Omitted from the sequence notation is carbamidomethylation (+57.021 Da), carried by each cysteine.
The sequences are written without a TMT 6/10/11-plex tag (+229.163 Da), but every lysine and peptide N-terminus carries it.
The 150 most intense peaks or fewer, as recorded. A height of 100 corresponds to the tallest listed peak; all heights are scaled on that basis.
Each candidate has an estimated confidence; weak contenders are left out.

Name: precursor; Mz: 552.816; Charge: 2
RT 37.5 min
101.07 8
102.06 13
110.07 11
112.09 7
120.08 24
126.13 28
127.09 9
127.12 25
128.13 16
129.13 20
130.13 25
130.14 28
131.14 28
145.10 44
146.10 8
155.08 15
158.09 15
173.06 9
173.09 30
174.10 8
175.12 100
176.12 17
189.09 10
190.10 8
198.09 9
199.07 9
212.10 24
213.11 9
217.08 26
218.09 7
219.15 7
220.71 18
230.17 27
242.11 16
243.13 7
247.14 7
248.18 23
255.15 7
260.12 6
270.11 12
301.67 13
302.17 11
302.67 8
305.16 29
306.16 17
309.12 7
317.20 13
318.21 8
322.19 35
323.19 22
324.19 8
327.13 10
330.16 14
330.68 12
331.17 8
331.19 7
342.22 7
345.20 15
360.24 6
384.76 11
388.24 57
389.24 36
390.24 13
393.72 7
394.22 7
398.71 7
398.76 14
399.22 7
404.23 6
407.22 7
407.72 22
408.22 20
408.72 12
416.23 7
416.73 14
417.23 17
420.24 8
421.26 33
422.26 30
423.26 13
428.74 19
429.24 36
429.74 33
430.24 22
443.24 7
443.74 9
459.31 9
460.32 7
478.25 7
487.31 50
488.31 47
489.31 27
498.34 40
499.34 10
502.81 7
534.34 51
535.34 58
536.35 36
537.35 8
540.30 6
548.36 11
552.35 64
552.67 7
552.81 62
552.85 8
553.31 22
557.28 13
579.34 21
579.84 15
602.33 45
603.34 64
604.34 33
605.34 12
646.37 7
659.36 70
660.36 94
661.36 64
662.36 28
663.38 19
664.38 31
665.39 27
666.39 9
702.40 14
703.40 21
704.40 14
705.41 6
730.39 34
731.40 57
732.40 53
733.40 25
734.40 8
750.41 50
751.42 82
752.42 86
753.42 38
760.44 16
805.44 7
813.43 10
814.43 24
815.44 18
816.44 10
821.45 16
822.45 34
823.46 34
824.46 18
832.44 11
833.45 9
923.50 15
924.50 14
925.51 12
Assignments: 175.12 y1+, 322.19 y2+, 548.36 y4+, 663.38 y5+, 760.44 y6+, 345.20 b1+, 557.28 b3+, 158.09 y1-NH3+, 305.16 y2-NH3+, 317.20 a1+, 552.81 p++, 112.09 R-NH3 immonium, 120.08 F immonium, 230.17 intact tag, 126.13 reporter, 127.12 reporter, 128.13 reporter, 129.13 reporter, 130.13 reporter, 130.14 reporter, 131.14 reporter, 176.12 y1+ isotope, 553.31 p++ isotope
Sequence: DPDLIFR
Confidence: 90%
Could also be: none in contention
Modified residues: only the fixed ones
Formula: C48[13C]4H82N11[15N]O14
Theoretical neutral mass: 1103.6178 Da
Matched intensity: 18%
Backbone bonds with an ion: 5 of 6
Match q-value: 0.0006
Neutral mass: 1103.617 Da
Probably co-isolated: SAVDGATASELVFR/3 at m/z 551.30, with 388.24 b2+, 421.26 y3+, 487.31 b3+, 534.34 y4+, 602.33 b4+, 659.36 b5+, 730.39 b6+, 750.41 y6+, 821.45 y7+

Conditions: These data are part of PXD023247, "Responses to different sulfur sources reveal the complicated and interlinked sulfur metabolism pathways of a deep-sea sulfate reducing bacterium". The material is from Oceanidesulfovibrio marinus. The digesting enzyme was trypsin. Spectra were recorded on Q Exactive Plus using HCD fragmentation.